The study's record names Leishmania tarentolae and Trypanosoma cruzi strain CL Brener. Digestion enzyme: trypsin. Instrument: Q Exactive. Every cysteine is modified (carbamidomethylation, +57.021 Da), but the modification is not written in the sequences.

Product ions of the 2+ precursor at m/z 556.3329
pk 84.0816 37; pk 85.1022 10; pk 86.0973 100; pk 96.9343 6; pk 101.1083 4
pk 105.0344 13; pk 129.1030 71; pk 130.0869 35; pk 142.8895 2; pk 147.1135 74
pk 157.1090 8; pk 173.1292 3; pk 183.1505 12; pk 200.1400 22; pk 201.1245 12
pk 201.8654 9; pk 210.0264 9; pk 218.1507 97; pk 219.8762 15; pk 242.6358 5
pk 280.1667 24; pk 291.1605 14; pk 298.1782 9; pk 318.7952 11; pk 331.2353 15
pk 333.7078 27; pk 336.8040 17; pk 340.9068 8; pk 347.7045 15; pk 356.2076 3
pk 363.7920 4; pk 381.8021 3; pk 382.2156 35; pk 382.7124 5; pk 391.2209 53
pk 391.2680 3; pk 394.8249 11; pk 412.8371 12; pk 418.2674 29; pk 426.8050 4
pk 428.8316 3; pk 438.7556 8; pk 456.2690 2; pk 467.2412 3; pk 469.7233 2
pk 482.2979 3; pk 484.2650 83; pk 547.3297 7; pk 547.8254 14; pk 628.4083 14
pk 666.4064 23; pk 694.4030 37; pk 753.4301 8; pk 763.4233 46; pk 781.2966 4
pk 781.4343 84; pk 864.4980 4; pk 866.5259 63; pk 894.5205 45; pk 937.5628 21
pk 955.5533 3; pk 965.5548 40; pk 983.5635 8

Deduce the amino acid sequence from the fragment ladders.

The 2+ precursor ion, m/z 556.3329, has neutral mass 1110.651 Da.

The y series is read from the C-terminus and starts from water plus a proton (19.018):
y1 147.1135: +128.0957 = K
y2 218.1507: +71.0372 = A
y3 331.2353: +113.0846 = L/I
y4 418.2674: +87.0321 = S
y6 628.4083: +210.1409 = possibly L/I + P (order not shown)
y? 955.5533: +327.1450 = a stretch that the mass alone does not identify
From: last y ion; to: whole peptide (MH+); difference: 156.11 = R

Stepping through the b ions from the N-terminus, beginning from a proton (1.007):
b? 356.2076: +355.2003 = a stretch that the mass alone does not identify
b? 484.2650: +128.0574 = Q
b? 694.4030: +210.1380 = possibly L/I + P (order not shown)
b? 781.4343: +87.0313 = S
b? 894.5205: +113.0862 = L/I
b? 965.5548: +71.0343 = A
From the last b ion to the whole peptide (MH+, less water): 128.09 = K

The complement of y 955.5533 lies 199.10 from b 356.2076: possibly A + Q (order not shown)

So far the sequence reads R<gap 199.10>Q<gap 210.1380>SLAK, with masses in place of the unread parts. L is written for L/I.

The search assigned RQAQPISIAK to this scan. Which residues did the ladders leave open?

199.10: QA, 199.096 by calculation
210.1380: PI, 210.137 by calculation
Total: 1110.651 Da calculated, 1110.651 Da from the precursor.

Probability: 99%
Peak assignments:
- imm. L/I, 86.0973
- y2, 218.1507
- b7, 781.4343
- b4, 484.2650
- y1, 147.1135
- y1-H2O, 129.1030
- a8, 866.5259
- b7(2+), 391.2209
- b7-H2O, 763.4233
- b8, 894.5205
- b9, 965.5548
- imm. K-NH3, 84.0816
- b6, 694.4030
- b7-H2O(2+), 382.2156
- y1-NH3, 130.0869
- y4, 418.2674
- internal-PIS-H2O, 280.1667
- a6, 666.4064
- y2-H2O, 200.1400
- a9, 937.5628
- b6(2+), 347.7045
- y3, 331.2353
- b5(2+), 291.1605
- parent-NH3(2+), 547.8254
- y6, 628.4083
- y2-NH3, 201.1245
- internal-PIS, 298.1782
- b8-H2O(2+), 438.7556
- parent-H2O(2+), 547.3297
- imm. K, 101.1083
- b4-NH3, 467.2412
- internal-PISIA, 482.2979
- y9, 955.5533
- b3, 356.2076
- a4, 456.2690